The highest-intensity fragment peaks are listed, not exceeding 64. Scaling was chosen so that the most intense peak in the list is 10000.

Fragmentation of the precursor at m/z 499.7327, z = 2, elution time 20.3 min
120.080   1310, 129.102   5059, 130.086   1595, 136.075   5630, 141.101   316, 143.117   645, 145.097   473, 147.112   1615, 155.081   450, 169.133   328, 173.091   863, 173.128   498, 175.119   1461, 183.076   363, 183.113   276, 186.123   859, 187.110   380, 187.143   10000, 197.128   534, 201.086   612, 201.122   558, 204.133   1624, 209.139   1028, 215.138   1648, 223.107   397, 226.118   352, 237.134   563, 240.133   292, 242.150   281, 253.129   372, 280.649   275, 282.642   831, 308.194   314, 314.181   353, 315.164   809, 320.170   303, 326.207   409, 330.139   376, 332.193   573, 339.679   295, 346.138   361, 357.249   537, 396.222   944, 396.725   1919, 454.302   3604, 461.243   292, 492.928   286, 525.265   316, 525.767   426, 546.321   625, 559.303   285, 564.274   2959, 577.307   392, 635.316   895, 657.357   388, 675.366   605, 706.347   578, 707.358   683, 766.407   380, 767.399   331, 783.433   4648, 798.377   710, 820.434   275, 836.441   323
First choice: EAYAPYER, fairly high, 95%
PTMs: none; Molecular formula: C45H63N11O15; Explained intensity: 22%; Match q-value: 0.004; Precursor neutral mass: 997.451 Da; Stretches of unproven order: E1-A2, P5-E7
Assigned peaks: Imm-Y = 136.075; a2 = 173.091; y1 = 175.119; b2-H2O = 183.076; b2 = 201.086; y4²⁺ = 282.642; b3-H2O = 346.138; y4 = 564.274; y5 = 635.316; y6 = 798.377

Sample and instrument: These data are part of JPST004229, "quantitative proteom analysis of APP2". Sample source (organism): Arabidopsis thaliana. The digest was prepared with trypsin. Peptides were fragmented with HCD and the spectra were recorded on Orbitrap Exploris 480.